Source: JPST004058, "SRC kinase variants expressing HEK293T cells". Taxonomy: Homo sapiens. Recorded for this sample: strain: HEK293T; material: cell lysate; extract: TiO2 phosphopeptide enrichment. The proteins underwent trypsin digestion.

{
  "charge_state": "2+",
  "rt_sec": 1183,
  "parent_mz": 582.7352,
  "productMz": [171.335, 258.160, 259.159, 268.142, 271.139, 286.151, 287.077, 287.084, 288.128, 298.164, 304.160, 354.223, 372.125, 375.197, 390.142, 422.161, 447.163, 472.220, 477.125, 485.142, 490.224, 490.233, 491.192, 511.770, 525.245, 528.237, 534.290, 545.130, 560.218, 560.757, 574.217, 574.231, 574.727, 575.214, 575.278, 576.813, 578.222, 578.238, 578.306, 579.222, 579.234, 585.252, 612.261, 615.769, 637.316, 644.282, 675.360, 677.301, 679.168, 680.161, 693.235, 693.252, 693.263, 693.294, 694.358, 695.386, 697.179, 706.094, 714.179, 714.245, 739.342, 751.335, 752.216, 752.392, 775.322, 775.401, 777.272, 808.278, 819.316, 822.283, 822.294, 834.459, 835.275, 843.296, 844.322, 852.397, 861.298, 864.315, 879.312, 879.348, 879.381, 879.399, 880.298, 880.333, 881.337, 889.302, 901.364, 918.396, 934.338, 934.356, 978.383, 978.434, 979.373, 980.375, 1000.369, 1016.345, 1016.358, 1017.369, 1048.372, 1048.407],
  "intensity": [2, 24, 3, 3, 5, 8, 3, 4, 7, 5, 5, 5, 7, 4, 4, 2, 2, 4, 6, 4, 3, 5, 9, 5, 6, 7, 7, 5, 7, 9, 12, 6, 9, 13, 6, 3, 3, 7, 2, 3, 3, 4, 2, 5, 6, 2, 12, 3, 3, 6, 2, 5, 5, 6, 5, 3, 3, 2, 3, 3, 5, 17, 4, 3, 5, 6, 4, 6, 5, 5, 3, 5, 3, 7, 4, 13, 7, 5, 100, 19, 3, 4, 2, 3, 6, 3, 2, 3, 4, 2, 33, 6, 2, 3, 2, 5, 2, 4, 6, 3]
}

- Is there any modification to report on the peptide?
  Modified: yes (phosphorylation on Y8).

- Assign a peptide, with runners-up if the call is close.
  WVGEDSTY(ph)K
P(correct): 99%

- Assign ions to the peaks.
  a2 258.160; b2-H2O 268.142; b2 286.151; y2 390.142; b4 472.220; y3 491.192; y4-H2O 560.218; prec-NH3++ 574.217; y4 578.222; y5 693.252; b7 775.322; y6 822.294; y7-H2O 861.298; y7 879.312; y8 978.383

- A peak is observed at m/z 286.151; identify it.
  The ion observed at m/z 286.151 is b2. It represents the first 2 residues (WV), charge 1+.